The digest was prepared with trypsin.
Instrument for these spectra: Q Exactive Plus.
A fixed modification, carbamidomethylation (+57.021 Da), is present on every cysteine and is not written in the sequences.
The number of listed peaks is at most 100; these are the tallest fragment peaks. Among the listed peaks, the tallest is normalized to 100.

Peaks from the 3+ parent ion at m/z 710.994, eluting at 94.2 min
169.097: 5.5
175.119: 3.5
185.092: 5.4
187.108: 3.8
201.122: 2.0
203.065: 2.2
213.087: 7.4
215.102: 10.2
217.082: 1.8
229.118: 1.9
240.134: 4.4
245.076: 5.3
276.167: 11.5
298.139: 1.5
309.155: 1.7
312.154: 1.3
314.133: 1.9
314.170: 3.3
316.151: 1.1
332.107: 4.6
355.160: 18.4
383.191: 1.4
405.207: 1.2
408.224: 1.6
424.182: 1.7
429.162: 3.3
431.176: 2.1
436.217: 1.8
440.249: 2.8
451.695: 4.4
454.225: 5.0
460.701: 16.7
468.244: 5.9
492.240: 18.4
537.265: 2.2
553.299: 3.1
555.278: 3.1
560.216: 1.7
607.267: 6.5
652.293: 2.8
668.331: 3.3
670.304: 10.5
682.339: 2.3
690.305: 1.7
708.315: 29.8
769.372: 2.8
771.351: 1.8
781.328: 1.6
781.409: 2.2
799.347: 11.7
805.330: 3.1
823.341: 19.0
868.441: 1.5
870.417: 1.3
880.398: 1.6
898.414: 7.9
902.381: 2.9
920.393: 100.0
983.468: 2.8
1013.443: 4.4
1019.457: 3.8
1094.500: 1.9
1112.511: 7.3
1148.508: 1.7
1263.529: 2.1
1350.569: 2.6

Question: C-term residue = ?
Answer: It is arginine (R).

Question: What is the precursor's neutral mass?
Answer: 2129.960 Da, found by subtracting 1.00728 from the m/z and multiplying the difference by 3.

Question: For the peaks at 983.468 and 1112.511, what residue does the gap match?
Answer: The observed gap, 129.043, agrees with the residue mass of glutamine (Q) with deamidation, 129.043.

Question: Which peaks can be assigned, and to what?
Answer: 920.39 [y8], 708.32 [y6], 823.34 [y7], 355.16 [internal PAAD], 492.24 [y4], 460.70 [y8 2+], 276.17 [y2], 215.10 [b2], 213.09 [internal PD], 1112.51 [b11], 607.27 [y5], 468.24 [internal PAADL], 169.10 [internal PA], 185.09 [internal PD-CO], 245.08 [internal DQ[Deamidated]], 332.11 [internal SDQ[Deamidated]], 451.70 [y8-H2O 2+], 240.13 [internal PAA], 187.11 [a2], 1019.46 [y9], 175.12 [y1], 429.16 [internal PDTD], 314.17 [b3], 805.33 [y7-H2O], 555.28 [internal PAADLS], 553.30 [b6], 902.38 [y8-H2O], 983.47 [b10], 1350.57 [y12], 203.07 [internal SD], 781.41 [b8], 431.18 [internal DLSD], 1263.53 [y11], 201.12 [internal LS], 229.12 [internal DL], 1094.50 [b11-H2O], 314.13 [internal PDT], 217.08 [internal DT], 690.31 [y6-H2O], 1148.51 [y10], 781.33 [y14-NH3 2+], 298.14 [internal DLS-H2O], 868.44 [b9], 383.19 [internal DVPA], 312.15 [internal DVP], 405.21 [y3], 316.15 [internal DLS]

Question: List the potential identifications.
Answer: VDVPAADLSDQ[Deamidated]VPDTDSETR
How sure: near certain, 99%
Also possible: none close